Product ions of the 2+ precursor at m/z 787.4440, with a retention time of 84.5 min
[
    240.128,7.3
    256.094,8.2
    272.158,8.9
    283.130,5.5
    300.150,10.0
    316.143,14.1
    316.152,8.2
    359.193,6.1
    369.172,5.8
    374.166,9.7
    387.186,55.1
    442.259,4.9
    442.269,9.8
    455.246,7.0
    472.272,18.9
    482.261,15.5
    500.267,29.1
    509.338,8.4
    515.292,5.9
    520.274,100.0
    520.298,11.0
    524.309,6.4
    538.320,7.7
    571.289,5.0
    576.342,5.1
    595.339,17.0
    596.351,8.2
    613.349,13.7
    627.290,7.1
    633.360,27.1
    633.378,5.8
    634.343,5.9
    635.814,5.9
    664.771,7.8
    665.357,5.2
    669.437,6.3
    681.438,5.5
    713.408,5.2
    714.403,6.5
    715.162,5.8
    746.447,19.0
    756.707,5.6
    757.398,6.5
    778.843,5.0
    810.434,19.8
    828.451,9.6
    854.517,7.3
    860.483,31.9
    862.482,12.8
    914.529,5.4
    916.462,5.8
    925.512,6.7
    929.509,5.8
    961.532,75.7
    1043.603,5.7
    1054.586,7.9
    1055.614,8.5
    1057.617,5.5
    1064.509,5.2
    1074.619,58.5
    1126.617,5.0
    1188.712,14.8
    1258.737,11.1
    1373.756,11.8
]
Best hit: SLDALITNILPFEK - 0.99
PTMs: none; Chemical formula: C73H120N16O22; Mass error: -1.8 ppm; Backbone bonds with an ion: 9 of 13; Protein: Alcohol dehydrogenase 1C (ADH1C, P00326); Location: 342-355; Taxon: Homo sapiens; Cleavage: one end was not made by the enzyme
Identified fragments: 520.274 (y4), 961.532 (y8), 1074.619 (y9), 387.186 (b4), 860.483 (y7), 500.267 (b5), 633.360 (y5), 810.434 (b8-H2O), 746.447 (y6), 472.272 (y8-H2O 2+), 595.339 (b6-H2O), 482.261 (b5-H2O), 613.349 (b6), 1373.756 (y12), 1258.737 (y11), 828.451 (b8), 316.152 (b3), 714.403 (b7), 359.193 (a4), 369.172 (b4-H2O)

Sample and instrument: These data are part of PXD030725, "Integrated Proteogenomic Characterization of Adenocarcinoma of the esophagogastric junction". Origin (species): Homo sapiens. The sample was digested using trypsin. The instrument was autoflex.